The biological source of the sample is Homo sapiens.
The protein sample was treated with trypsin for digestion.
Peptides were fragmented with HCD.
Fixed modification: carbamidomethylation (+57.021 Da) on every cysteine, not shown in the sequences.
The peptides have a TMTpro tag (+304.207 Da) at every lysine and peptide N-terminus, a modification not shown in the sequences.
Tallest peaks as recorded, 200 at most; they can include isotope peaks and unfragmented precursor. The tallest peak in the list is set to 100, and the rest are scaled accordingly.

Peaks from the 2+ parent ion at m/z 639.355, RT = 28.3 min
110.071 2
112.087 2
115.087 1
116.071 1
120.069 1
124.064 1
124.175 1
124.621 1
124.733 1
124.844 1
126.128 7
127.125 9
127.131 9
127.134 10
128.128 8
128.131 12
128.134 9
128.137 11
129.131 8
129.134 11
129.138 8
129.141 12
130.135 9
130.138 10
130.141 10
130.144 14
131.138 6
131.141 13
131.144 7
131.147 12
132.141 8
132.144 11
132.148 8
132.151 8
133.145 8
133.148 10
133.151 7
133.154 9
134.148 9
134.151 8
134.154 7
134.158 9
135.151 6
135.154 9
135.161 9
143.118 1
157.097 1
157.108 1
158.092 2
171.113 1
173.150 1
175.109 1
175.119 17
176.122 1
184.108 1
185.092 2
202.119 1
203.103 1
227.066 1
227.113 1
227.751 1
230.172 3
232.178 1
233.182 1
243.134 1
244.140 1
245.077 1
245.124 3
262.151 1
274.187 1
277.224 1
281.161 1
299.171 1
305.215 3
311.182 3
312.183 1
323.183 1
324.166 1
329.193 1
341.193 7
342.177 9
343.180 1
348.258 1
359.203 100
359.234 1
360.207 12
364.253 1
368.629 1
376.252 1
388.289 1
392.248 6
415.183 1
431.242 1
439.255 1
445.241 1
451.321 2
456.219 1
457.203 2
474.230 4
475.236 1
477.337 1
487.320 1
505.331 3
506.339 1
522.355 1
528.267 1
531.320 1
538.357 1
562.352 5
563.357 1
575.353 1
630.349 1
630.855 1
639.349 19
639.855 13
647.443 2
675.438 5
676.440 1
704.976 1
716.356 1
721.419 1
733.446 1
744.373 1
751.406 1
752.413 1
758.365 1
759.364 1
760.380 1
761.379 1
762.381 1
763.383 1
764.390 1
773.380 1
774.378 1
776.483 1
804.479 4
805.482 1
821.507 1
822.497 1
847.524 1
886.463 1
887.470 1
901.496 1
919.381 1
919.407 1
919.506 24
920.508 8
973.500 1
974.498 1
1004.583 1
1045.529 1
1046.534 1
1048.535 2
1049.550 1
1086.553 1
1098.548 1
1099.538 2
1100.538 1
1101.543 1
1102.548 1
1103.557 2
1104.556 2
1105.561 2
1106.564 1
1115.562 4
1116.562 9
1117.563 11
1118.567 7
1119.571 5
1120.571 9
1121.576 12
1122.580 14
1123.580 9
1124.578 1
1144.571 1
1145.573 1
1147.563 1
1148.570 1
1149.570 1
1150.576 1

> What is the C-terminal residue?
Arginine, symbol R.

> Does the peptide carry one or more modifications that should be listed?
None.

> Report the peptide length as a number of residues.
9 residues in total.

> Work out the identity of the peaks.
| m/z | ion |
|---|---|
| 359.203 | y3 |
| 919.506 | b6 |
| 175.119 | y1 |
| 130.144 | reporter ion |
| 131.141 | reporter ion |
| 360.207 | y3 isotope |
| 128.131 | reporter ion |
| 131.147 | reporter ion |
| 129.141 | reporter ion |
| 128.137 | reporter ion |
| 129.134 | reporter ion |
| 132.144 | reporter ion |
| 130.138 | reporter ion |
| 130.141 | reporter ion |
| 133.148 | reporter ion |
| 127.134 | reporter ion |
| 128.134 | reporter ion |
| 127.125 | reporter ion |
| 135.161 | reporter ion |
| 342.177 | y3-NH3 |
| 134.158 | reporter ion |
| 127.131 | reporter ion |
| 133.154 | reporter ion |
| 135.154 | reporter ion |
| 130.135 | reporter ion |
| 134.148 | reporter ion |
| 134.151 | reporter ion |
| 132.151 | reporter ion |
| 128.128 | reporter ion |
| 132.141 | reporter ion |
| 129.138 | reporter ion |
| 132.148 | reporter ion |
| 133.145 | reporter ion |
| 920.508 | b6 isotope |
| 129.131 | reporter ion |
| 126.128 | reporter ion |
| 133.151 | reporter ion |
| 134.154 | reporter ion |
| 131.144 | reporter ion |
| 341.193 | y3-H2O |
| 135.151 | reporter ion |
| 392.248 | b1 |
| 131.138 | reporter ion |
| 562.352 | b3 |
| 675.438 | b4 |
| 804.479 | b5 |
| 474.230 | y4 |
| 505.331 | b2 |
| 245.124 | y2-NH3 |
| 305.215 | intact tag |
| 158.092 | y1-NH3 |
| 185.092 | PS internal |
| 112.087 | R-NH3 immonium |
| 457.203 | y4-NH3 |
| 647.443 | a4 |
| 805.482 | b5 isotope |
| 901.496 | b6-H2O |
| 773.380 | y7 |
| 886.463 | y8 |
| 477.337 | a2 |
| 343.180 | y3-NH3 isotope |
| 364.253 | a1 |
| 456.219 | y4-H2O |
| 262.151 | y2 |
| 776.483 | a5 |
| 157.097 | PS-CO internal |
| 676.440 | b4 isotope |
| 176.122 | y1 isotope |
| 487.320 | b2-H2O |
| 630.349 | precursor-H2O++ |
| 475.236 | y4 isotope |
| 171.113 | LG internal |
| 716.356 | y6 |
| 563.357 | b3 isotope |
| 887.470 | y8 isotope |
| 157.108 | y1-H2O |
| 774.378 | y7 isotope |
| 415.183 | GLED internal |
| 630.855 | precursor-H2O++ isotope |
| 227.066 | ED-H2O internal |
| 244.140 | y2-H2O |
| 506.339 | b2 isotope |
| 245.077 | ED internal |
| 243.134 | LE internal |
| 143.118 | LG-CO internal |

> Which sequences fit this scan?
SLGLEDPSR
Conf.: 99%